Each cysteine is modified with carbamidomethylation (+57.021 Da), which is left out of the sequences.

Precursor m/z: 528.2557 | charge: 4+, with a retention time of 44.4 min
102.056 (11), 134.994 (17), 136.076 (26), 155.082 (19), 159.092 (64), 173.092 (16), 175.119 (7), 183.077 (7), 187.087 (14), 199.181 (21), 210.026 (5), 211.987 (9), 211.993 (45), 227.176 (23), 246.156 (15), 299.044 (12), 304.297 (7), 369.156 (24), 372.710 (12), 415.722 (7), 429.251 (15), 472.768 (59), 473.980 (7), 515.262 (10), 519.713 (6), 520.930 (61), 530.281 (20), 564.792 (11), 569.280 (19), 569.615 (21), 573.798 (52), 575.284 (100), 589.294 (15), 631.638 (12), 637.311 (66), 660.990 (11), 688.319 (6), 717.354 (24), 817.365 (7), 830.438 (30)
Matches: {"EAWYREESDSLGQDLRR": "almost certain"}
Mods: none; Elemental formula: C89H136N28O32; Error: +2.9 ppm; Explained intensity: 63%; Organism: Homo sapiens; Order not fixed by the main ion series: R5-E7, G12-R16
Peaks accounted for:
a_1 102.056
immonium Y 136.076
immonium W 159.092
a_2 173.092
y_1 175.119
b_2-18 183.077
b_3-18 369.156
y_6^2 372.710
y_7^2 429.251
y_8^2 472.768
y_13^3 520.930
y_9^2 530.281
y_10-18^2 564.792
y_10^2 573.798
y_14^3 575.284
y_15^3 637.311
y_16^3 660.990
b_5-18 688.319
b_6-18 817.365

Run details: organism=Homo sapiens. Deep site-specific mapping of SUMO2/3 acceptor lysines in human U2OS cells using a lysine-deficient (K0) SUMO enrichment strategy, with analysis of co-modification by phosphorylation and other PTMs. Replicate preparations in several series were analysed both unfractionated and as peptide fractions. The peptides come from proteins digested with trypsin. Peptides were fragmented with HCD.